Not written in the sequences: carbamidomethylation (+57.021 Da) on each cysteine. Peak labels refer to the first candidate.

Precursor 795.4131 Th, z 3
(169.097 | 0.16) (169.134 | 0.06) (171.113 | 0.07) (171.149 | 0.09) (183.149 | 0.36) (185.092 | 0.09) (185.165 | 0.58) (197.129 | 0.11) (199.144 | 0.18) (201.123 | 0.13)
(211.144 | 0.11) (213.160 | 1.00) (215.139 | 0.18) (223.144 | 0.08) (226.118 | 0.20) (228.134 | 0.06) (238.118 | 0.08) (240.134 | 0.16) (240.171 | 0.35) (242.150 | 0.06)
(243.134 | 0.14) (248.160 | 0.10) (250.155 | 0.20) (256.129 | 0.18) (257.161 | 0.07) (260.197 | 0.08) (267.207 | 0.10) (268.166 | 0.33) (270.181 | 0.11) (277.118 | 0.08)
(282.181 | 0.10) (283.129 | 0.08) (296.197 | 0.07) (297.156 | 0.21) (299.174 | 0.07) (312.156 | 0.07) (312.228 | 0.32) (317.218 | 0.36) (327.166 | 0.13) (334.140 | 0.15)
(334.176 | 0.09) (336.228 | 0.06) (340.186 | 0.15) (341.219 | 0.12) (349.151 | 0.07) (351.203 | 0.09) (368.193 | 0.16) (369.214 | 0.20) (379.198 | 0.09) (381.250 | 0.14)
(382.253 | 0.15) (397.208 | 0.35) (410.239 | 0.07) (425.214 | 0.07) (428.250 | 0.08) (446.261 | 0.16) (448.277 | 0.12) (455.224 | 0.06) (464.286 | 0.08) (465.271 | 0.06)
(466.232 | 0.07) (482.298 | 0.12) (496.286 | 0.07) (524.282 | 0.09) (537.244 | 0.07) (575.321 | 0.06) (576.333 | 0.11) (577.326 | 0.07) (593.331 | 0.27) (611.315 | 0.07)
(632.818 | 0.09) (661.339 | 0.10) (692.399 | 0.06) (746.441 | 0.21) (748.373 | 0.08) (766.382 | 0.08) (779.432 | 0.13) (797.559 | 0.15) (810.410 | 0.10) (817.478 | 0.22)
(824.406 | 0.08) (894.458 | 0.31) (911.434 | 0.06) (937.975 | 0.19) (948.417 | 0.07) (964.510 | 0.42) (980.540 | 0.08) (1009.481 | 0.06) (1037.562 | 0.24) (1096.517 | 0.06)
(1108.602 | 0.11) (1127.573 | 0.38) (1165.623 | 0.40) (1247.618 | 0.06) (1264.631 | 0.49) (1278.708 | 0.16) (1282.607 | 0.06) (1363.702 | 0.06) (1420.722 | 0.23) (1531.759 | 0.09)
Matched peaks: y2 at 260.197, y3 at 317.218, y4 at 446.261, y5 at 593.331, y6 at 692.399, y7 at 779.432, y10 at 1127.573, y11 at 1264.631, y11++ at 632.818, y12 at 1363.702, y15++ at 810.410, y17++ at 894.458, y18++ at 937.975, b3 at 268.166, b4 at 397.208, b10 at 964.510, b14 at 1420.722, y4-H2O at 428.250, y5-H2O at 575.321, y14-NH3 at 1531.759, y14-NH3++ at 766.382, b3-H2O at 250.155, b4-H2O at 379.198, a3 at 240.171, a4 at 369.214, SPA-H2O internal at 238.118, PAA internal at 240.134, SPA internal at 256.129, SPAA internal at 327.166, FEG internal at 334.140, SVF internal at 334.176, PIE internal at 340.186, YGQ internal at 349.151, PAAQ internal at 368.193, PAAQG internal at 425.214, PAAQGV internal at 524.282
Peptide: GPIEISPAAQGVHYGQSVFEGLK (99%)
Molecular formula: C108H166N28O33
Theoretical neutral mass: 2383.2172 Da
Intensity explained: 42%
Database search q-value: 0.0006
Protein's organism: Staphylococcus aureus
Measured neutral mass: 2383.217 Da
Specificity: one end was not made by the enzyme

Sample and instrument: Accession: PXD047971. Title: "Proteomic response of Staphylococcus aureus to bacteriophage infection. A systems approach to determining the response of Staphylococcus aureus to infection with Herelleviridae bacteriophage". organism=Staphylococcus aureus. The sample: strain: SA191REV (sequence type 239); material: cells; medium: LB. The peptides come from proteins digested with trypsin. The experiment used Q Exactive HF as its mass spectrometer.